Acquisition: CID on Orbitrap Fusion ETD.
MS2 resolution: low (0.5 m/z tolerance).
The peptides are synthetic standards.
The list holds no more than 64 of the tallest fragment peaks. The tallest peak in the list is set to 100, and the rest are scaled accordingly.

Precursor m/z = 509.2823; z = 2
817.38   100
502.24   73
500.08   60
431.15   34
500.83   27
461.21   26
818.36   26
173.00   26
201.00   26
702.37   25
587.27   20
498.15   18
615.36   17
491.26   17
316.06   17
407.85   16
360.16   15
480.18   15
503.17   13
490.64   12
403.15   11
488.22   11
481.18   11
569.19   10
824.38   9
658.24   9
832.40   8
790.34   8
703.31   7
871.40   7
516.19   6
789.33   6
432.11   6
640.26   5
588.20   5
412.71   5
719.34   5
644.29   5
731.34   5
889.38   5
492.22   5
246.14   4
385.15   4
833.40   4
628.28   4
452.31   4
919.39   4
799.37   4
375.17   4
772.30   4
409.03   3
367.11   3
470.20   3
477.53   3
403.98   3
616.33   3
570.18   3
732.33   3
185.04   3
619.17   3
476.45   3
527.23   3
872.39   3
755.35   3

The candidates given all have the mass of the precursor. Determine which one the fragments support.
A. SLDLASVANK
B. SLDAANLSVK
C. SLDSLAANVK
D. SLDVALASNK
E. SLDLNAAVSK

C - SLDSLAANVK.

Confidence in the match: confident, 99%
Fragment matches:
173.00 a2
201.00 b2
246.14 y2
316.06 b3
360.16 y3
375.17 a4
385.15 b4-18
403.15 b4
403.98 b4 13C
431.15 y4
432.11 y4 13C
488.22 a5
498.15 b5-18
500.08 precursor-18^2+
502.24 y5
503.17 y5 13C
516.19 b5
569.19 b6-18
570.18 b6-18 13C
587.27 b6
588.20 b6 13C
615.36 y6
616.33 y6 13C
640.26 b7-18
658.24 b7
702.37 y7
703.31 y7 13C
755.35 b8-17
772.30 b8
799.37 y8-18
817.38 y8
818.36 y8 13C
871.40 b9
872.39 b9 13C